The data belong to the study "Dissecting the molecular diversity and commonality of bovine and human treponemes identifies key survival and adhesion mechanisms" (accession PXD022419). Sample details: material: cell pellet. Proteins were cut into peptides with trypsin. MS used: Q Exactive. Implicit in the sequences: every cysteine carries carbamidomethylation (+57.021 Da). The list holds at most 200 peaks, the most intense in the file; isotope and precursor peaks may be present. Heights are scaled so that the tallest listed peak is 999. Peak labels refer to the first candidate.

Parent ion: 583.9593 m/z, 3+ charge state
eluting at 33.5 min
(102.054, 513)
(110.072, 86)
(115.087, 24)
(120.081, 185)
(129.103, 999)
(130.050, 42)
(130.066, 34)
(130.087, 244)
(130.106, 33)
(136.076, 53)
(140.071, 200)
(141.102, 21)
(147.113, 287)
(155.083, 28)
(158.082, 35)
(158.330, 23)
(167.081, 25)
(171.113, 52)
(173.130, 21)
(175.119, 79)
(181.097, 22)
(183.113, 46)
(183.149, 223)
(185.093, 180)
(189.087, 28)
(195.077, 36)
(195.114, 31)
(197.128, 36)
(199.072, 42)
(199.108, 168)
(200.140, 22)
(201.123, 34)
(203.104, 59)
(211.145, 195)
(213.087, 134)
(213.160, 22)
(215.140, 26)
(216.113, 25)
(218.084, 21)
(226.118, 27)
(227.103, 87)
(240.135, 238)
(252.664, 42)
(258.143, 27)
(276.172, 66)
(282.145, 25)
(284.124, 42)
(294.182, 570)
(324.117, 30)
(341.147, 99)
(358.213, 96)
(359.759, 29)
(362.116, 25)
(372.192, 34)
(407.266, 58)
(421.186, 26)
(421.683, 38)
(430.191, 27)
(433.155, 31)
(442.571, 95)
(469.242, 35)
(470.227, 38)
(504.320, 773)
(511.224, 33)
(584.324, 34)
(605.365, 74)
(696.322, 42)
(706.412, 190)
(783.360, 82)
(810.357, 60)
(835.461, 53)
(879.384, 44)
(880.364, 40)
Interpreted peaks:
147.113 y1
294.182 y2
407.266 y3
504.320 y4
252.664 y4²⁺
605.365 y5
706.412 y6
835.461 y7
129.103 y1-H2O
130.087 y1-NH3
276.172 y2-H2O
213.087 b2-H2O
470.227 b4-H2O
696.322 b6-H2O
810.357 b8-H2O
102.054 a1
203.104 a2
171.113 internal TP-CO
181.097 internal TP-H2O
183.149 internal PL-CO
199.108 internal TP
211.145 internal PL
227.103 internal PE
240.135 internal EK-H2O
258.143 internal EK
284.124 internal PEG
341.147 internal PEGG
358.213 internal PLF
120.081 immonium F
Best candidate: ETEKPEGGSETTPLFK
Posterior probability: 0.90
Could also be: -
Formula: C76H120N18O29
Precursor error: +5.3 ppm
Cleavages seen: 7 of 15
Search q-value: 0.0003
Protein: Tetratricopeptide repeat protein (FUT82_13950, A0A0B7GUY7)
Observed mass: 1748.856 Da